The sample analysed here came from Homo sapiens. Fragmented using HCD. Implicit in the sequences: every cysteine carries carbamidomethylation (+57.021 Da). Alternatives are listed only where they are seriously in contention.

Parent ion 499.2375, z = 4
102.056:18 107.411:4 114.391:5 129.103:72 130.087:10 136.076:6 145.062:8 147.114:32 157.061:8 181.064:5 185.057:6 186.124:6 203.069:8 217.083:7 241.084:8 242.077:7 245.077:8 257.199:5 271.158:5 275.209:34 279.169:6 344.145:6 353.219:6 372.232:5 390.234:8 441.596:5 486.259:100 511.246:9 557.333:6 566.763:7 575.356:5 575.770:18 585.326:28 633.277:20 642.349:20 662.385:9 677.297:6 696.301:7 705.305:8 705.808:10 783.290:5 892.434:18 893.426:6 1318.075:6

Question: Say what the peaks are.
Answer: [(147.114, "y1"), (275.209, "y2"), (390.234, "y3"), (575.356, "y5"), (662.385, "y6"), (892.434, "y8"), (511.246, "y9^2+"), (575.770, "y10^2+"), (633.277, "y11^2+"), (705.305, "y13^2+"), (486.259, "b4"), (585.326, "b5"), (642.349, "b6"), (129.103, "y1-18"), (130.087, "y1-17"), (257.199, "y2-18"), (557.333, "y5-18"), (279.169, "y5-18^2+"), (566.763, "y10-18^2+"), (696.301, "y13-18^2+"), (353.219, "b3-18"), (145.062, "int(GS)"), (185.057, "int(SD-18)"), (186.124, "int(GK)"), (203.069, "int(SD)"), (217.083, "int(ED-28)"), (245.077, "int(ED)"), (344.145, "int(EDV)"), (102.056, "E immonium"), (705.808, "y13^2+ 13C")]

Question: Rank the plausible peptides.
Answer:
1. KIEDVGSDEEDDSGKDKK, probability 99%